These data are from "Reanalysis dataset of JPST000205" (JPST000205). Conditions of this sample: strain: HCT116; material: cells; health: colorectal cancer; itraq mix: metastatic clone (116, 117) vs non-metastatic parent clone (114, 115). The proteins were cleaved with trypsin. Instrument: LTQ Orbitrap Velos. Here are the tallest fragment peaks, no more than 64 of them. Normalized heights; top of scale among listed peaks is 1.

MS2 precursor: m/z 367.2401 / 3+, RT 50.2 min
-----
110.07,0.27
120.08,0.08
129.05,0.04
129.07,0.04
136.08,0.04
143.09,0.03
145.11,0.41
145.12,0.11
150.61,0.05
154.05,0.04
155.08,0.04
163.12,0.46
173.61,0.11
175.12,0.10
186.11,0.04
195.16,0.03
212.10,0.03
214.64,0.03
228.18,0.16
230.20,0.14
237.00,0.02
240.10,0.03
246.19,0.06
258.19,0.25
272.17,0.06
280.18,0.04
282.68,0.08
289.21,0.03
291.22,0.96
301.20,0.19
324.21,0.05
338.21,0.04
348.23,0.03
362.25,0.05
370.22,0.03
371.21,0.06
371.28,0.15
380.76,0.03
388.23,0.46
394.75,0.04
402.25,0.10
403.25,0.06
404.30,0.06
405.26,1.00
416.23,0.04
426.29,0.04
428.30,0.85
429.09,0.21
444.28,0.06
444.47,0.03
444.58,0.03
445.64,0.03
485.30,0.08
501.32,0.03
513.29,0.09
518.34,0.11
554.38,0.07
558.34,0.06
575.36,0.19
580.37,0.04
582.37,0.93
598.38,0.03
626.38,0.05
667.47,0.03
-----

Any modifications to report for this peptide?
Yes, list an iTRAQ 4-plex tag on the N-terminus and an iTRAQ 4-plex tag on K8.

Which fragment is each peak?
whole tag = 145.11, int. GP = 155.08, int. GPG = 212.10, a1 = 230.20, b1 = 258.19, y1 = 291.22, b2 = 371.28, y2-NH3 = 388.23, y2 = 405.26, b3 = 428.30, y3-NH3 = 501.32, y3 = 518.34, a5 = 554.38, y4-NH3 = 558.34, y4 = 575.36, b5 = 582.37

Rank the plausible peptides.
(+144.10)-ILGPGLNK(+144.10) (secure, 99%)